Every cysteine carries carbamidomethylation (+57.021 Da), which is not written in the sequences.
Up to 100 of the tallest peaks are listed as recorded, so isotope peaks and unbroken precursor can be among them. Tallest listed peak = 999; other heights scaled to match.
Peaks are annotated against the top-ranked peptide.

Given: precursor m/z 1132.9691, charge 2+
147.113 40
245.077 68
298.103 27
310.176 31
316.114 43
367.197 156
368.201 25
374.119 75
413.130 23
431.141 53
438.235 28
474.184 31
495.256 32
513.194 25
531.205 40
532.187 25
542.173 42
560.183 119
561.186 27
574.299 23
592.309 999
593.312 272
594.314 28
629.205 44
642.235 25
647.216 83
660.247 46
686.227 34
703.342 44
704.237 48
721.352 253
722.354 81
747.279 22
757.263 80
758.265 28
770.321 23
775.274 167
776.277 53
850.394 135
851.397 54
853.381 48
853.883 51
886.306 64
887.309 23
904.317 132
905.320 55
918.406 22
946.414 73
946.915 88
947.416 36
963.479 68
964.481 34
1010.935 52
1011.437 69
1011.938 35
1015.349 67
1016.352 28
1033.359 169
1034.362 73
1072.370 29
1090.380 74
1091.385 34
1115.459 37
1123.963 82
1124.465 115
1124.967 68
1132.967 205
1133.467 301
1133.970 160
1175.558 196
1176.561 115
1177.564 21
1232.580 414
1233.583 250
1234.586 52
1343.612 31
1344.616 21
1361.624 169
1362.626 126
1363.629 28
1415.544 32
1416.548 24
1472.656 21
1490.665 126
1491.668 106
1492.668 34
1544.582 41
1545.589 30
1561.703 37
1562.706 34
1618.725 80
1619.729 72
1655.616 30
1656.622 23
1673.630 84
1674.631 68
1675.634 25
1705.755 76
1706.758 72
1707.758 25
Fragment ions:
m/z 147.113: y1
m/z 310.176: y2
m/z 367.197: y3
m/z 438.235: y4
m/z 495.256: y5
m/z 592.309: y6
m/z 721.352: y7
m/z 850.394: y8
m/z 963.479: y9
m/z 1175.558: y11
m/z 1232.580: y12
m/z 1361.624: y13
m/z 1490.665: y14
m/z 1561.703: y15
m/z 1618.725: y16
m/z 1705.755: y17
m/z 853.381: y17 2+
m/z 946.414: y19 2+
m/z 1010.935: y20 2+
m/z 245.077: b2
m/z 374.119: b3
m/z 431.141: b4
m/z 560.183: b5
m/z 647.216: b6
m/z 704.237: b7
m/z 775.274: b8
m/z 904.317: b9
m/z 1033.359: b10
m/z 1090.380: b11
m/z 1415.544: b14
m/z 1544.582: b15
m/z 1673.630: b16
m/z 703.342: y7-H2O
m/z 1343.612: y13-H2O
m/z 1472.656: y14-H2O
m/z 413.130: b4-H2O
m/z 542.173: b5-H2O
m/z 629.205: b6-H2O
m/z 686.227: b7-H2O
m/z 757.263: b8-H2O
m/z 886.306: b9-H2O
m/z 1015.349: b10-H2O
m/z 1072.370: b11-H2O
m/z 1655.616: b16-H2O
m/z 532.187: a5
m/z 747.279: a8
m/z 1123.963: prec-H2O 2+
m/z 1132.967: prec 2+
m/z 298.103: EEG-H2O internal
m/z 316.114: EEG internal
m/z 368.201: y3 iso1
m/z 561.186: b5 iso1
m/z 593.312: y6 iso1
m/z 594.314: y6 iso2
m/z 722.354: y7 iso1
m/z 758.265: b8-H2O iso1
m/z 776.277: b8 iso1
m/z 851.397: y8 iso1
m/z 853.883: y17 2+ iso1
m/z 887.309: b9-H2O iso1
m/z 905.320: b9 iso1
m/z 946.915: y19 2+ iso1
m/z 947.416: y19 2+ iso2
m/z 964.481: y9 iso1
m/z 1011.437: y20 2+ iso1
m/z 1011.938: y20 2+ iso2
m/z 1016.352: b10-H2O iso1
m/z 1034.362: b10 iso1
m/z 1091.385: b11 iso1
m/z 1124.465: prec-H2O 2+ iso1
m/z 1124.967: prec-H2O 2+ iso2
m/z 1133.467: prec 2+ iso1
m/z 1133.970: prec 2+ iso2
m/z 1176.561: y11 iso1
m/z 1177.564: y11 iso2
m/z 1233.583: y12 iso1
m/z 1234.586: y12 iso2
m/z 1344.616: y13-H2O iso1
m/z 1362.626: y13 iso1
m/z 1363.629: y13 iso2
m/z 1416.548: b14 iso1
m/z 1491.668: y14 iso1
m/z 1492.668: y14 iso2
m/z 1545.589: b15 iso1
m/z 1562.706: y15 iso1
m/z 1619.729: y16 iso1
m/z 1656.622: b16-H2O iso1
m/z 1674.631: b16 iso1
m/z 1675.634: b16 iso2
m/z 1706.758: y17 iso1
m/z 1707.758: y17 iso2
Peptide candidates:
1. DEEGESGAEEGPDLEEPGAGYK - 0.99
Calculated mass: 2263.9241 Da
Precursor error: -0.2 ppm
Share of listed intensity explained: 97%
Measured neutral mass: 2263.924 Da

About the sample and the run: Conditions of this sample: run type: standard. Dissociation method: HCD. The sample consists of synthetic peptides.